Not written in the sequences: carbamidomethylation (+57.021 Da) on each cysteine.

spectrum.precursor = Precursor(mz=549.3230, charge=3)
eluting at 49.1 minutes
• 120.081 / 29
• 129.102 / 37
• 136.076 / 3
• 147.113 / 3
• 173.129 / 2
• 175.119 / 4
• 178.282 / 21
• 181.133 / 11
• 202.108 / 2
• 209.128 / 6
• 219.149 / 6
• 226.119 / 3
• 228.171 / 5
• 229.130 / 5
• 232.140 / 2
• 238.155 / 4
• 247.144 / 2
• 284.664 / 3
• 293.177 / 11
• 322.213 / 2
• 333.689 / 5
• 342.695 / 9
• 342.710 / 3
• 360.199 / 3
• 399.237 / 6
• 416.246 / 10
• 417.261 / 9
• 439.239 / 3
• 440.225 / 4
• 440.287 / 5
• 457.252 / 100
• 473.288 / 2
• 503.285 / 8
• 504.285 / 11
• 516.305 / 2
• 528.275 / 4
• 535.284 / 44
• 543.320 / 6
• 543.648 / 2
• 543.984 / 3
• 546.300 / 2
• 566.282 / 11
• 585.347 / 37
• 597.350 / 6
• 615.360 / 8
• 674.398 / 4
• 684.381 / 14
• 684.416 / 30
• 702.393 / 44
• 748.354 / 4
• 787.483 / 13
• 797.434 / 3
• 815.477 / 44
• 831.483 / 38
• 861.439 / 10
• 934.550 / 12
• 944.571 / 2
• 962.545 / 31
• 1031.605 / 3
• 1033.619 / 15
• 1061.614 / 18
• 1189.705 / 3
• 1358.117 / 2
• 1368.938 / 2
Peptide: RFIPTSIFVKPQGR
Posterior probability: 99%
PTMs: none
Formula: C77H124N22O18
Calculated monoisotopic mass: 1644.9464 Da
Precursor mass error: +0.5 ppm
Share of listed intensity explained: 73%
Backbone bonds with an ion: 10 of 13
Species: Homo sapiens
Precursor neutral mass: 1644.947 Da
Annotated peaks: 175.119 is y1 | 232.140 is y2 | 360.199 is y3 | 457.252 is y4 | 229.130 is y4^2 | 585.347 is y5 | 293.177 is y5^2 | 684.416 is y6 | 342.710 is y6^2 | 831.483 is y7 | 416.246 is y7^2 | 944.571 is y8 | 1031.605 is y9 | 516.305 is y9^2 | 417.261 is b3 | 615.360 is b5 | 702.393 is b6 | 815.477 is b7 | 962.545 is b8 | 1061.614 is b9 | 1189.705 is b10 | 439.239 is y4-18 | 440.225 is y4-17 | 284.664 is y5-17^2 | 597.350 is b5-18 | 684.381 is b6-18 | 342.695 is b6-18^2 | 399.237 is b7-18^2 | 674.398 is a6 | 787.483 is a7 | 934.550 is a8 | 1033.619 is a9 | 543.320 is p-18^3 | 543.648 is p-17^3 | 219.149 is int FV-28 | 226.119 is int PQ | 228.171 is int VK | 247.144 is int FV | 120.081 is imm. F | 543.984 is p-17^3 isotope

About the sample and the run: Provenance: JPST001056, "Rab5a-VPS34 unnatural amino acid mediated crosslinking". The analysed material came from Homo sapiens. The sample: material: SDS-PAGE gel band of crosslinked product (~126 kDa); treatment: crosslinking with Rab5a(Q79L)-GTP carrying BrCO6K at position 84; crosslinking partner: VPS34 complex II. The proteins were cleaved with trypsin. Which instrument? Orbitrap Fusion Lumos.